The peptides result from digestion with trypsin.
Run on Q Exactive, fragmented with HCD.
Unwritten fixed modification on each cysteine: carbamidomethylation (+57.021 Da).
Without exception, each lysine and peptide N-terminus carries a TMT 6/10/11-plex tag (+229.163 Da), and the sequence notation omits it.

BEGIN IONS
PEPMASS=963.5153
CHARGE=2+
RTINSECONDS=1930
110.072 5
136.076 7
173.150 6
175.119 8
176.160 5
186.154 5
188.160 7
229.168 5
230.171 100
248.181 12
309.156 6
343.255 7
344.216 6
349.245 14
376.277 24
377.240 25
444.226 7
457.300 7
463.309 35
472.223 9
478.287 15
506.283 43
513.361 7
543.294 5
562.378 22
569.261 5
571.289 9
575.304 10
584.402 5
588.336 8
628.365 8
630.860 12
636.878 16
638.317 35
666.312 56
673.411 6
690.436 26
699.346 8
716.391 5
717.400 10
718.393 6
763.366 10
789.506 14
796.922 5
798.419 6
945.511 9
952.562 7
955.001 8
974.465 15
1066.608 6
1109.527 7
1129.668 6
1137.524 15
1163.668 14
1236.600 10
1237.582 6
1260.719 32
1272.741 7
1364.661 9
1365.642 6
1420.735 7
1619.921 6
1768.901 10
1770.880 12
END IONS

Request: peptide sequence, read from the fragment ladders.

The uncharged mass of the precursor at m/z 963.5153 (2+) is 1925.016 Da.

y series, reading in from the C-terminus, initial value water plus a proton (19.018):
y1 376.277: +357.259 = K(+229.16)
y2 463.309: +87.032 = S
y3 562.378: +99.069 = V
y4 690.436: +128.058 = Q
y5 789.506: +99.070 = V
y6 952.562: +163.056 = Y
y7 1066.608: +114.046 = N
y8 1163.668: +97.060 = P
y9 1260.719: +97.051 = P
y10 1420.735: +160.016 = C(+57.02)
Last y ion to MH+: 505.29 = a mass that would fit E + F, after taking off the terminal +229.16

The b-ion series, read from the N-terminus, with a start of 1.007 (one proton):
b1 377.240: +376.233 = F with the terminal +229.16
b2 506.283: +129.043 = E
b3 666.312: +160.029 = C(+57.02)
b4 763.366: +97.054 = P
b6 974.465: +211.099 = a mass that would fit N + P
b7 1137.524: +163.059 = Y
b8 1236.600: +99.076 = V
b9 1364.661: +128.061 = Q
Remaining mass between the last b ion and MH+ - H2O: 543.35 = a mass that would fit K(+229.16) + W

Matched peptide: FECPPNYVQVSK. Calculated mass: 1925.012 Da.

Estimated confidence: 99%
Peak labels: 376.277 -> y1, 463.309 -> y2, 562.378 -> y3, 690.436 -> y4, 789.506 -> y5, 952.562 -> y6, 1066.608 -> y7, 1163.668 -> y8, 1260.719 -> y9, 630.860 -> y9++, 1420.735 -> y10, 377.240 -> b1, 506.283 -> b2, 666.312 -> b3, 763.366 -> b4, 974.465 -> b6, 1137.524 -> b7, 1236.600 -> b8, 1364.661 -> b9, 673.411 -> y4-NH3, 349.245 -> a1, 478.287 -> a2, 638.317 -> a3, 1109.527 -> a7, 955.001 -> prec-NH3++, 309.156 -> int PPN, 472.223 -> int PPNY, 571.289 -> int PPNYV, 699.346 -> int PPNYVQ, 136.076 -> imm(Y), 230.171 -> cleaved tag